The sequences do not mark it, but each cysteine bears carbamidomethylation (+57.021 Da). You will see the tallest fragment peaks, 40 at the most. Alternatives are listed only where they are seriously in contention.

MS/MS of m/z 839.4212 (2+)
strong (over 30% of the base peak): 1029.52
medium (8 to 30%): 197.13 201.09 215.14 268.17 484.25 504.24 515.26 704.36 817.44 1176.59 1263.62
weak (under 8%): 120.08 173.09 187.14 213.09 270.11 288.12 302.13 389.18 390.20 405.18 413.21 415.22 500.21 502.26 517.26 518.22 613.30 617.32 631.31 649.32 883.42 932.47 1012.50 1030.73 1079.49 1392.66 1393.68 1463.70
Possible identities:
1) LTAESFPDISLNNEK 99%
PTMs: none | Calculated monoisotopic mass: 1676.8257 Da | Share of listed intensity explained: 86% | Bond coverage: 11 of 14 | Protein's organism: Homo sapiens | Neutral mass: 1676.828 Da
What each peak is:
F immonium: 120.08
int. TA: 173.09
a2: 187.14
b2-H2O: 197.13
int. AE: 201.09
int. PD: 213.09
b2: 215.14
b3-H2O: 268.17
int. AES-H2O: 270.11
int. AES: 288.12
int. TAE: 302.13
y3: 390.20
b4: 415.22
y4: 504.24
y9^2: 515.26
y5: 617.32
b6-H2O: 631.31
b6: 649.32
y6: 704.36
y7: 817.44
y8: 932.47
y9-NH3: 1012.50
y9: 1029.52
y10: 1176.59
y11: 1263.62
y12: 1392.66
y13: 1463.70

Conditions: organism=Homo sapiens. Fragmentation by HCD.